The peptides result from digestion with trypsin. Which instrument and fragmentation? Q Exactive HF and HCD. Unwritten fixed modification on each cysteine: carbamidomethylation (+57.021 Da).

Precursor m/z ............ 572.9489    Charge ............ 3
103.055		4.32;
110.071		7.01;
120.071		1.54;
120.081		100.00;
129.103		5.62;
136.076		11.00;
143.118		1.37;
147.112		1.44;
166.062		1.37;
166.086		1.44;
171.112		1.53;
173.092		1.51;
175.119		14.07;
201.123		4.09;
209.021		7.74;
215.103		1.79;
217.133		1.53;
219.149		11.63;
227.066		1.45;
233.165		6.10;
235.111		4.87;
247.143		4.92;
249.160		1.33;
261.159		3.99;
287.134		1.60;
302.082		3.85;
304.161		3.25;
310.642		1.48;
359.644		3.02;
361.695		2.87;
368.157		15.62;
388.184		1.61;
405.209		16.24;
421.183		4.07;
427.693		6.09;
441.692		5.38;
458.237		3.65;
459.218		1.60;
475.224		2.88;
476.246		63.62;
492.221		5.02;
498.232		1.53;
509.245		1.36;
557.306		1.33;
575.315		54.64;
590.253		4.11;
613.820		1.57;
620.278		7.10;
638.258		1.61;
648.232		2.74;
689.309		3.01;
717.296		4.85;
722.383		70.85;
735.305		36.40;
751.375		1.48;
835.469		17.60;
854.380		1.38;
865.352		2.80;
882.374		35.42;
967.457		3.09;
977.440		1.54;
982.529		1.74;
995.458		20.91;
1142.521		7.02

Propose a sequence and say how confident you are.
  PHGEAQDFLFVATER [0.99]

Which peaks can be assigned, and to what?
120.081 = imm. F, 722.383 = y6, 476.246 = y4, 575.315 = y5, 735.305 = b7, 882.374 = b8, 995.458 = b9, 835.469 = y7, 405.209 = y3, 368.157 = b7²⁺, 175.119 = y1, 219.149 = FV-CO internal, 620.278 = b6, 1142.521 = b10, 110.071 = imm. H, 233.165 = FL-CO internal, 441.692 = b8²⁺, 492.221 = b5, 247.143 = FV internal, 717.296 = b7-H2O, 421.183 = b4, 261.159 = FL internal, 458.237 = y4-H2O, 304.161 = y2, 967.457 = a9, 359.644 = b7-NH3²⁺, 361.695 = y6²⁺, 865.352 = b8-NH3, 982.529 = y8, 388.184 = y3-NH3, 287.134 = y2-NH3, 459.218 = y4-NH3, 977.440 = b9-H2O, 498.232 = b9²⁺, 171.112 = VA internal, 173.092 = AT internal, 310.642 = b6²⁺, 854.380 = a8, 143.118 = VA-CO internal, 557.306 = y5-H2O

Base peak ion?
It is imm. F at m/z 120.081: the immonium ion of phenylalanine.

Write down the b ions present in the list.
b4, b5, b6, b7, b8, b9 and b10.